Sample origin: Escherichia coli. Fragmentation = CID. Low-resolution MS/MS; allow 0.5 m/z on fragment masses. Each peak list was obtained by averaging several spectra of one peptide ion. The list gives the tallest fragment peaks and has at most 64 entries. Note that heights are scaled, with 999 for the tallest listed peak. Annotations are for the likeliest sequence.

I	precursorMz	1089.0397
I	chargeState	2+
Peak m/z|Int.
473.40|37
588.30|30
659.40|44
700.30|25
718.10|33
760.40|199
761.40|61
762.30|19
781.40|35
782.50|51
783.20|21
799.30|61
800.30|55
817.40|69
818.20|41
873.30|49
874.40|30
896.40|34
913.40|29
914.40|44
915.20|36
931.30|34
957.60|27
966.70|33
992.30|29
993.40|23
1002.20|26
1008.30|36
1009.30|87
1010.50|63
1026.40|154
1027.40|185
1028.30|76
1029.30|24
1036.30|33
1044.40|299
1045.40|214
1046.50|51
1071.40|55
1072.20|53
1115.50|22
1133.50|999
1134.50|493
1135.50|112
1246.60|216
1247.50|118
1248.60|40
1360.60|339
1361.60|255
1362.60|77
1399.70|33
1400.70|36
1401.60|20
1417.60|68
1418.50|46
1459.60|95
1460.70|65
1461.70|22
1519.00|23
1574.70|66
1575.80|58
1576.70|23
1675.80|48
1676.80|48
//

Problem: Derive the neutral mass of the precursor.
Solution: M = (m/z − 1.00728) × 2 = 2176.065 Da.

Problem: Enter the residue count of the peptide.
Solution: Residue count: 21.

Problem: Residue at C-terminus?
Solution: Lysine (K)

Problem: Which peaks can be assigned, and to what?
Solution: 588.30 y6; 760.40 y8 +TA; 873.30 y9 +I; 1133.50 y11 +PY; 1246.60 y12 +L; 1360.60 y13 +N; 1459.60 y14 +V; 1574.70 y15 +D; 1675.80 y16 +T; 718.10 b7; 817.40 b8 +V; 931.30 b9 +N; 1044.40 b10 +L; 1417.60 b13 +PYI; 1115.50 y11-H2O; 700.30 b7-H2O; 799.30 b8-H2O; 913.40 b9-H2O; 914.40 b9-NH3; 1026.40 b10-H2O; 1027.40 b10-NH3; 1399.70 b13-H2O; 761.40 y8 M+1; 874.40 y9 M+1; 1028.30 b10-NH3 M+1; 1045.40 b10 M+1; 1134.50 y11 M+1; 1247.50 y12 M+1; 1361.60 y13 M+1; 1418.50 b13 M+1; 1460.70 y14 M+1; 1575.80 y15 M+1

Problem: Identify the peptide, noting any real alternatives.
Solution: SSAQQTDVNLPYITADATGPK - very strong

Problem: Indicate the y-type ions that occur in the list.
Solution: y6, y8, y9, y11, y12, y13, y14, y15 and y16.

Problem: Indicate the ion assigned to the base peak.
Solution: The signal at m/z 1133.50 corresponds to y11, namely the last 11 residues (PYITADATGPK), charge 1+.

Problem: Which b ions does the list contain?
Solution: b7, b8, b9, b10 and b13.